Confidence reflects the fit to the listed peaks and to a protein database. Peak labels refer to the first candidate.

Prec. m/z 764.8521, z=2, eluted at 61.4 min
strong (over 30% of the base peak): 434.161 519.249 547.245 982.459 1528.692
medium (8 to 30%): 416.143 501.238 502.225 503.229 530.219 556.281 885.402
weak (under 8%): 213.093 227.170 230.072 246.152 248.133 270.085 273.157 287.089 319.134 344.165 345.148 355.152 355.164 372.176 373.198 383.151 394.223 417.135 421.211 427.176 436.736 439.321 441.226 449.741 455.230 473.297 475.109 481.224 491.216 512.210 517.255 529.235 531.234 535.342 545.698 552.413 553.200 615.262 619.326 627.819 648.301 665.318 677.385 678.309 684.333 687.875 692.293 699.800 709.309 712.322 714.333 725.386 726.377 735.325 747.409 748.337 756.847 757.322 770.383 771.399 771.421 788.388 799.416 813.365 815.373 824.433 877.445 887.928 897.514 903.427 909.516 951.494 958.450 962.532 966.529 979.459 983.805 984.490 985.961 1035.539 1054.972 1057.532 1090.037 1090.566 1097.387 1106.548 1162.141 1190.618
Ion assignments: 246.152 (y2 +AR); 556.281 (y4 +YF); 770.383 (y6 +VD); 885.402 (y7 +D); 982.459 (y8 +P); 319.134 (b3 +FGN); 434.161 (b4 +D); 547.245 (b5 +I); 416.143 (b4-H2O); 417.135 (b4-NH3); 529.235 (b5-H2O); 530.219 (b5-NH3); 519.249 (a5); 1528.692 (precursor); 427.176 (int PDVD)
What it could be:
  FGNDIPDVDYFAR (0.99)
Molecular formula: C70H97N17O22; Calculated monoisotopic mass: 1527.6994 Da; Share of listed intensity explained: 57%; Cleavages seen: 7 of 12; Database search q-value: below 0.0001; Observed mass: 1527.690 Da; Stretches of unproven order: F1-N3, V8-D9, Y10-F11, A12-R13

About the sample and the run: Proteolysis was carried out with trypsin.